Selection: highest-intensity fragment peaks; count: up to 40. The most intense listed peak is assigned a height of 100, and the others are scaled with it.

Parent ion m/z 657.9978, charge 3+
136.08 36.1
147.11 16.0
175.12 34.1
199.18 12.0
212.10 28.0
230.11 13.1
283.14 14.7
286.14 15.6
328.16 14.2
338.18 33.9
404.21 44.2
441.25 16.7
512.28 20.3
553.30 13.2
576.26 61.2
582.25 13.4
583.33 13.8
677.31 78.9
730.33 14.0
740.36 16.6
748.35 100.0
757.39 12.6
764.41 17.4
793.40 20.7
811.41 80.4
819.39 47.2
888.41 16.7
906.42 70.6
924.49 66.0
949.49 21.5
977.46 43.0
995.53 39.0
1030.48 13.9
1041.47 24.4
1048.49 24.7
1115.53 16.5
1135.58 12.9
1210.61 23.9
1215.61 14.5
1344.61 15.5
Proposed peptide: AALGGAAAGGGGLAASAATGDGAEK
Match probability: 99%
Also possible: none found
Elemental formula: C80H134N26O32 | Theoretical neutral mass: 1970.9657 Da | Precursor mass error: +3.0 ppm | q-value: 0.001 | Protein's organism: Sordaria macrospora
Interpreted peaks: 147.11: y1, 404.21: y4, 576.26: y6, 677.31: y7, 748.35: y8, 819.39: y9, 906.42: y10, 977.46: y11, 1048.49: y12, 441.25: b6, 512.28: b7, 583.33: b8, 811.41: b12, 924.49: b13, 995.53: b14, 888.41: y10-H2O, 1030.48: y12-H2O, 793.40: b12-H2O, 1135.58: b16-H2O, 212.10: AAS-H2O internal, 230.11: AAS internal

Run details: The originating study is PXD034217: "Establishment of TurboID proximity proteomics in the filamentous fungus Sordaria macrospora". The sample originates from Sordaria macrospora. Proteins were subjected to digestion with trypsin. Acquired on Q Exactive HF. Processing: isotope clusters collapsed and converted to charge 1; other peaks left as measured.